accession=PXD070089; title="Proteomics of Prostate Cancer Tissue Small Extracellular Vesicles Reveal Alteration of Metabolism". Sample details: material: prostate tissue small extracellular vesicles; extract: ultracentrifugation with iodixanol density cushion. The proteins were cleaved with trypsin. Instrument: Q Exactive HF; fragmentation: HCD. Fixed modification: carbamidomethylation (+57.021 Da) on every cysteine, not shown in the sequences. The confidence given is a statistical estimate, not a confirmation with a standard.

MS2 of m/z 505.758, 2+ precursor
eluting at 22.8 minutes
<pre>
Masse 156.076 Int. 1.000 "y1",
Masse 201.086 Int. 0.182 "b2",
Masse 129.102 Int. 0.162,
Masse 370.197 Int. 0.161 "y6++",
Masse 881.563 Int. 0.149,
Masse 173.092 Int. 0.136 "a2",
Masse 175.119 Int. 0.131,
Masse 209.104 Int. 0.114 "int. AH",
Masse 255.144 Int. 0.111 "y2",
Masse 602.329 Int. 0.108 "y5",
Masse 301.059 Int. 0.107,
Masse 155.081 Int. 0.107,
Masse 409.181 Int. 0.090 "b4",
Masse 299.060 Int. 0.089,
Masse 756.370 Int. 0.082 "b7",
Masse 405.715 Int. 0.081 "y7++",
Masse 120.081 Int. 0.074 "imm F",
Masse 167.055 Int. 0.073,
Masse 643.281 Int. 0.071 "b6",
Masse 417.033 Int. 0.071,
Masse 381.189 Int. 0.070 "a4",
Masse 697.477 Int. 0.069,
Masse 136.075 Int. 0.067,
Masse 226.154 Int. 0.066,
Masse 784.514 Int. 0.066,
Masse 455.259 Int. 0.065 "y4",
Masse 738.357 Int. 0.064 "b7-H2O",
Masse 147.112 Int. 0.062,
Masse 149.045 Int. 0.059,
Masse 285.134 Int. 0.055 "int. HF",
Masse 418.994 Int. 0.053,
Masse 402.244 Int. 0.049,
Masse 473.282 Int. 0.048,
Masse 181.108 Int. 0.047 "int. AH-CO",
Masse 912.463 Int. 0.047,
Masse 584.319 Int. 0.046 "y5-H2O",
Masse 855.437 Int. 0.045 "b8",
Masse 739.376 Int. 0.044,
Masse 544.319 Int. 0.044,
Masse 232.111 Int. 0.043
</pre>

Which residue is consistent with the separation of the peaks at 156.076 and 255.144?
The distance between the peaks is 99.068, which fits the residue mass of valine (V), 99.068.

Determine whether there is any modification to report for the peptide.
No, there is none to report.

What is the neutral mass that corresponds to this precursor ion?
It is 1009.501 Da, since (m/z − 1.00728) × 2 gives that value.

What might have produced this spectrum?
{"AEAHFSLVH": 0.99}